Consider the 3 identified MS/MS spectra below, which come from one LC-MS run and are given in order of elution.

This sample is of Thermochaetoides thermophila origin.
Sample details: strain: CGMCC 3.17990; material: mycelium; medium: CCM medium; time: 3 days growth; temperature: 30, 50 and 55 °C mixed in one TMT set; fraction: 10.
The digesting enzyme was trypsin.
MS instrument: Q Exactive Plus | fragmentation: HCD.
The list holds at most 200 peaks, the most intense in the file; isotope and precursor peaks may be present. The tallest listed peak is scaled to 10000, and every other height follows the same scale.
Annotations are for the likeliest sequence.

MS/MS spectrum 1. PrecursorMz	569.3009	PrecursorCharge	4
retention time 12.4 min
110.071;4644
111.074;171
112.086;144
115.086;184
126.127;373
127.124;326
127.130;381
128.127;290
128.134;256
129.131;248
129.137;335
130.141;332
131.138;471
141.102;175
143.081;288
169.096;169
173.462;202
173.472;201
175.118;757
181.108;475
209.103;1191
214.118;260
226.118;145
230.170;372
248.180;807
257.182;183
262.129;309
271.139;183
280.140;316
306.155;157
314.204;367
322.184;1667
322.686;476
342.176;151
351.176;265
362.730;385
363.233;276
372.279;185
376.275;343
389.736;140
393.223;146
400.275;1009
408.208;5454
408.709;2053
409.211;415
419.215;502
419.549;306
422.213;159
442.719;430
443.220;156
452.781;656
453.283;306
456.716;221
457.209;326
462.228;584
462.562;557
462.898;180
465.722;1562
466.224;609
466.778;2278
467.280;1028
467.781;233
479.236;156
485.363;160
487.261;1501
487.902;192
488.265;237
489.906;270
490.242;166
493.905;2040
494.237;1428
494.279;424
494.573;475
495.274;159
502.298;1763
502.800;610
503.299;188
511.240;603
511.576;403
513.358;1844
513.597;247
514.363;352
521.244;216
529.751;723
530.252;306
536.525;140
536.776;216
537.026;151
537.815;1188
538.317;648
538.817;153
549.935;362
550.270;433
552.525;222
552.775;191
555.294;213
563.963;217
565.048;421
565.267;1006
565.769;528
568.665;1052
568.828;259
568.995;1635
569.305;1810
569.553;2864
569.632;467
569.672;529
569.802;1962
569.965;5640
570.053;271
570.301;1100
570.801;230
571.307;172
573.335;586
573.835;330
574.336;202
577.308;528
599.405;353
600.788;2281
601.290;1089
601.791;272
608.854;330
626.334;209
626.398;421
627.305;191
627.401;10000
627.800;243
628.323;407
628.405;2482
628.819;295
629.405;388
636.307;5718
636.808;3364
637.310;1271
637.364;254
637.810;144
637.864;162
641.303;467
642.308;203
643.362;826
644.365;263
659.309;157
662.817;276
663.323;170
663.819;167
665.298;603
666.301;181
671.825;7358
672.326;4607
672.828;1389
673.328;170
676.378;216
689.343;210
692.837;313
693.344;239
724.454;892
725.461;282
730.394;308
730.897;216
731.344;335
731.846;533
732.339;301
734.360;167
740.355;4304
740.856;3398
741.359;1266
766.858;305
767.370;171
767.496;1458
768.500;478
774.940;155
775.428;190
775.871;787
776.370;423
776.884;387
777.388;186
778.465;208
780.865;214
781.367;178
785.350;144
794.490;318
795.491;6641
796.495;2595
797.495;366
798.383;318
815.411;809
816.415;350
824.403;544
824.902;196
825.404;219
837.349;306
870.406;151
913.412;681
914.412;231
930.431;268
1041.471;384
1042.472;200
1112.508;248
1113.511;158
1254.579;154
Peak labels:
110.07,immonium H
111.07,immonium H 13C
112.09,immonium R-17
115.09,internal-AA-28
126.13,reporter ion
127.12,reporter ion
127.13,reporter ion
128.13,reporter ion
128.13,reporter ion
129.13,reporter ion
129.14,reporter ion
130.14,reporter ion
131.14,reporter ion
141.10,internal-PA-28
143.08,internal-AA
169.10,internal-PA
175.12,y1
181.11,internal-AH-28
209.10,internal-AH
214.12,internal-AAA
226.12,internal-PQ
230.17,cleaved tag
271.14,internal-AAAG
280.14,internal-AHA
306.16,internal-PAH
322.18,y5^2+
322.69,y5^2+ 13C
351.18,internal-AHAA
372.28,a2
400.28,b2
408.21,y7^2+
408.71,y7^2+ 13C
409.21,y7^2+ 13C2
456.72,y8-18^2+
457.21,y8-17^2+
465.72,y8^2+
466.22,y8^2+ 13C
466.78,b7^2+
467.28,b7^2+ 13C
467.78,b7^2+ 13C2
485.36,a3
487.26,y4
488.27,y4 13C
493.91,y15^3+
494.24,y15^3+ 13C
494.57,y15^3+ 13C2
502.30,b8^2+
502.80,b8^2+ 13C
503.30,b8^2+ 13C2
513.36,b3
514.36,b3 13C
529.75,y10^2+
530.25,y10^2+ 13C
537.82,b9^2+
538.32,b9^2+ 13C
538.82,b9^2+ 13C2
549.94,y17^3+
550.27,y17^3+ 13C
565.05,parent-17^4+
565.27,y11^2+
565.77,y11^2+ 13C
569.31,parent^4+
569.55,parent^4+ 13C
569.80,parent^4+ 13C2
570.05,parent^4+ 13C3
573.34,b10^2+
573.84,b10^2+ 13C
574.34,b10^2+ 13C2
599.41,a4
600.79,y12^2+
601.29,y12^2+ 13C
601.79,y12^2+ 13C2
608.85,b11^2+
626.33,y5-17
627.31,y13-18^2+
627.40,b4
628.41,b4 13C
629.41,b4 13C2
636.31,y13^2+
636.81,y13^2+ 13C
637.31,y13^2+ 13C2
637.36,b12^2+
637.81,y13^2+ 13C3
637.86,b12^2+ 13C
643.36,y5
644.37,y5 13C
662.82,y14-18^2+
663.32,y14-18^2+ 13C
663.82,y14-18^2+ 13C2
671.83,y14^2+
672.33,y14^2+ 13C
672.83,y14^2+ 13C2
673.33,y14^2+ 13C3
724.45,b5
725.46,b5 13C
730.39,b14^2+
730.90,b14^2+ 13C
731.34,y15-18^2+
731.85,y15-17^2+
740.36,y15^2+
740.86,y15^2+ 13C
741.36,y15^2+ 13C2
767.50,a6
768.50,a6 13C
775.87,y16^2+
776.37,y16^2+ 13C
778.47,b6-17
795.49,b6
796.50,b6 13C
797.50,b6 13C2
798.38,y7-17
815.41,y7
816.42,y7 13C
824.40,y17^2+
824.90,y17^2+ 13C
825.40,y17^2+ 13C2
913.41,y8-17
914.41,y8-17 13C
930.43,y8
1041.47,y10-17
1042.47,y10-17 13C
1112.51,y11-17
1113.51,y11-17 13C
1254.58,y13-17
Putative peptide: (tmt)-GLLNPAHAAAAGAN(deam)GDRPQSR (0.99)

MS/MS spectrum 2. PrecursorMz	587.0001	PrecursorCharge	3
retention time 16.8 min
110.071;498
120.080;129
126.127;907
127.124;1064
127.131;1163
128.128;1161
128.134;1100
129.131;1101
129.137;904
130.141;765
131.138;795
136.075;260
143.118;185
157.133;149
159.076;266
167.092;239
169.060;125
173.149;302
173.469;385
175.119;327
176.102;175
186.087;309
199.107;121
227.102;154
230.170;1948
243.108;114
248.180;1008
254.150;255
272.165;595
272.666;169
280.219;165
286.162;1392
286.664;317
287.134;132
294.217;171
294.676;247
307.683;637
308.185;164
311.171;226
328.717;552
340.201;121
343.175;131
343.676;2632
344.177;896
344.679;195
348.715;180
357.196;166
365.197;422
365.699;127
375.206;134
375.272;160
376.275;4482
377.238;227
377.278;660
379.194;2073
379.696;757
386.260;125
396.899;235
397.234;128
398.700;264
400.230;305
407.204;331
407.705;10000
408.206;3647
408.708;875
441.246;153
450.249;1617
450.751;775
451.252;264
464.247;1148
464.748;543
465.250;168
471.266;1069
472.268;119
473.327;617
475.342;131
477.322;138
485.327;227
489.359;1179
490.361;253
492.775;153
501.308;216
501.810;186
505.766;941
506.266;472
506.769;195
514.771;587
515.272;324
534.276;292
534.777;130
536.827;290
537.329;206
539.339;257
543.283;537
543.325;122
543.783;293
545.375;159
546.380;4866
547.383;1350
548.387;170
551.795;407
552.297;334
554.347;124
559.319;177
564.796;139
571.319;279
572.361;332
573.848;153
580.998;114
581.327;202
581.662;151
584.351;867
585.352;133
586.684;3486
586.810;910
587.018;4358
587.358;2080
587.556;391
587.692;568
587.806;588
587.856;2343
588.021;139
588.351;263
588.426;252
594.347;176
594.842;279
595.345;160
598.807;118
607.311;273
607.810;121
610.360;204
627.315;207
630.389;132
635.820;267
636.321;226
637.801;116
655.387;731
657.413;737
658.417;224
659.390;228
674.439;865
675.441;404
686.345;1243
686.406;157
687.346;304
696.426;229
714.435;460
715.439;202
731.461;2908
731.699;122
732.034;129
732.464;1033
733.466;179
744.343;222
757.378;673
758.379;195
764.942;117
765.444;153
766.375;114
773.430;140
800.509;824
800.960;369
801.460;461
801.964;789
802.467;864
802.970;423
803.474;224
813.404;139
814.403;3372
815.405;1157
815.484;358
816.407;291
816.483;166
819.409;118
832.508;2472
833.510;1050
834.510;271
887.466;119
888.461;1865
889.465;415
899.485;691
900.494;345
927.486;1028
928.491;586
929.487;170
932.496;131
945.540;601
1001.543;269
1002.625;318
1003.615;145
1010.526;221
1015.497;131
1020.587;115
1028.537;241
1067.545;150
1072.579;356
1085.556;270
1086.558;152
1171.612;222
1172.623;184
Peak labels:
110.07,immonium H
120.08,immonium F
126.13,reporter ion
127.12,reporter ion
127.13,reporter ion
128.13,reporter ion
128.13,reporter ion
129.13,reporter ion
129.14,reporter ion
130.14,reporter ion
131.14,reporter ion
159.08,internal-TG
186.09,internal-GQ
230.17,cleaved tag
243.11,internal-GQG
286.16,b2^2+
286.66,b2^2+ 13C
287.13,internal-TGQ
343.68,b3^2+
344.18,b3^2+ 13C
344.68,b3^2+ 13C2
376.28,y1
377.24,b1
377.28,y1 13C
379.19,b4^2+
379.70,b4^2+ 13C
396.90,y10^3+
397.23,y10^3+ 13C
398.70,b5-18^2+
407.71,b5^2+
408.21,b5^2+ 13C
408.71,b5^2+ 13C2
464.25,b6^2+
464.75,b6^2+ 13C
465.25,b6^2+ 13C2
489.36,y2
490.36,y2 13C
505.77,b7-18^2+
506.27,b7-18^2+ 13C
506.77,b7-18^2+ 13C2
514.77,b7^2+
515.27,b7^2+ 13C
534.28,b8-18^2+
534.78,b8-18^2+ 13C
543.28,b8^2+
543.33,a2
543.78,b8^2+ 13C
546.38,y3
547.38,y3 13C
548.39,y3 13C2
571.32,b2
581.00,parent-18^3+
581.33,parent-17^3+
581.66,parent-17^3+ 13C
594.84,y10^2+
595.35,y10^2+ 13C
607.31,b9^2+
607.81,b9^2+ 13C
635.82,b10^2+
636.32,b10^2+ 13C
657.41,y4-17
658.42,y4-17 13C
674.44,y4
675.44,y4 13C
686.35,b3
687.35,b3 13C
714.44,y5-17
715.44,y5-17 13C
731.46,y5
732.46,y5 13C
733.47,y5 13C2
757.38,b4
758.38,b4 13C
814.40,b5
815.41,b5 13C
815.48,y6-17
816.41,b5 13C2
816.48,y6-17 13C
832.51,y6
833.51,y6 13C
834.51,y6 13C2
927.49,b6
928.49,b6 13C
929.49,b6 13C2
1010.53,b7-18
1028.54,b7
1067.55,b8-18
1085.56,b8
1086.56,b8 13C
Putative peptide: (tmt)-FH(cam)DAGITGQGIK(tmt) (0.90)

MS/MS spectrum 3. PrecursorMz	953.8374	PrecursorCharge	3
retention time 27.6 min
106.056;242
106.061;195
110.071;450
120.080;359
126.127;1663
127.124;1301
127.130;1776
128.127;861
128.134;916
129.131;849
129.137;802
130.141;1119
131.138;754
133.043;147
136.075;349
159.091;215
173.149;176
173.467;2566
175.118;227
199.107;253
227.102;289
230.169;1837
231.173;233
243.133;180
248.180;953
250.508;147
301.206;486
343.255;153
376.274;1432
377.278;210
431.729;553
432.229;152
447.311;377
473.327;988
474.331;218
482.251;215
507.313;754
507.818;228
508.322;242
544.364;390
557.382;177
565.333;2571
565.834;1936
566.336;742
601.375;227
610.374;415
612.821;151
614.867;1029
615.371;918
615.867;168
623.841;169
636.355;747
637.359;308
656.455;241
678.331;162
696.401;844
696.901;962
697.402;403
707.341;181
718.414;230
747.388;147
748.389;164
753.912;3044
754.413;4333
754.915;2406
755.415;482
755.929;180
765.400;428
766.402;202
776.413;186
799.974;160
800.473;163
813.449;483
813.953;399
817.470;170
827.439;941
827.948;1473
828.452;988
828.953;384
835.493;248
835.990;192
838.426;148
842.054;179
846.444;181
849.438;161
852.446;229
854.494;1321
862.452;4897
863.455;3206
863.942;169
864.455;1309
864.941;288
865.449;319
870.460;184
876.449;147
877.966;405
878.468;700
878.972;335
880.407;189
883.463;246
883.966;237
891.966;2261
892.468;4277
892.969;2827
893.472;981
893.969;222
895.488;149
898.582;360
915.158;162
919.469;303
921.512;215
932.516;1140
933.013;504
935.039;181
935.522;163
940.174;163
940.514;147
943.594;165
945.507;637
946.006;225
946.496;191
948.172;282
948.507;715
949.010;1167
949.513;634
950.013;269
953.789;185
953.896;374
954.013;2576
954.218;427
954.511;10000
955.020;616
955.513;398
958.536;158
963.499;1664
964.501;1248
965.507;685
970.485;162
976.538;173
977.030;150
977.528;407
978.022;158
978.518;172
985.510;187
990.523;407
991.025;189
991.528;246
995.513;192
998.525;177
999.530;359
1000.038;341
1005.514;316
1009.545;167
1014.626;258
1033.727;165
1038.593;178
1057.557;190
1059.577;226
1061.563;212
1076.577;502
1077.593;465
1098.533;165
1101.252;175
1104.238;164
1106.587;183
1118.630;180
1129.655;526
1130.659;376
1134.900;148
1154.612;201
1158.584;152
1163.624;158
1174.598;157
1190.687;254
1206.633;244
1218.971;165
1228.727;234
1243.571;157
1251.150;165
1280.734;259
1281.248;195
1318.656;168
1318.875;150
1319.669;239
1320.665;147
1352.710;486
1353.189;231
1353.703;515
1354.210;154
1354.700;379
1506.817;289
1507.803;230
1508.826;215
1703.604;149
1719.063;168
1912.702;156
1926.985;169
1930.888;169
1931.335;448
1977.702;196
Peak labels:
120.08,immonium F
126.13,reporter ion
127.12,reporter ion
127.13,reporter ion
128.13,reporter ion
128.13,reporter ion
129.13,reporter ion
129.14,reporter ion
130.14,reporter ion
131.14,reporter ion
136.08,immonium Y
199.11,internal-TP
227.10,internal-PE
230.17,cleaved tag
231.17,cleaved tag 13C
243.13,internal-EL
343.26,b1
376.27,y1
377.28,y1 13C
431.73,y5^2+
432.23,y5^2+ 13C
482.25,y6^2+
507.31,y2
565.33,b6^2+
565.83,b6^2+ 13C
566.34,b6^2+ 13C2
614.87,b7^2+
615.37,b7^2+ 13C
636.36,y3
637.36,y3 13C
696.40,b8^2+
696.90,b8^2+ 13C
697.40,b8^2+ 13C2
747.39,y4-18
748.39,y4-18 13C
753.91,b9^2+
754.41,b9^2+ 13C
754.92,b9^2+ 13C2
755.42,b9^2+ 13C3
765.40,y4
766.40,y4 13C
827.44,b10^2+
827.95,b10^2+ 13C
828.45,b10^2+ 13C2
828.95,b10^2+ 13C3
862.45,y5
863.46,y5 13C
864.46,y5 13C2
891.97,b11^2+
892.47,b11^2+ 13C
892.97,b11^2+ 13C2
893.47,b11^2+ 13C3
943.59,b4
948.51,b12^2+
949.01,b12^2+ 13C
949.51,b12^2+ 13C2
950.01,b12^2+ 13C3
963.50,y6
964.50,y6 13C
965.51,y6 13C2
990.52,b13-17^2+
991.03,b13-17^2+ 13C
991.53,b13-17^2+ 13C2
1014.63,b5
1076.58,y7
1129.66,b6
1130.66,b6 13C
1228.73,b7
1506.82,b9
Putative peptide: (tmt)-IK(tmt)ENADVYDFELTPEEMK(tmt) picked at isotope +1 (0.99)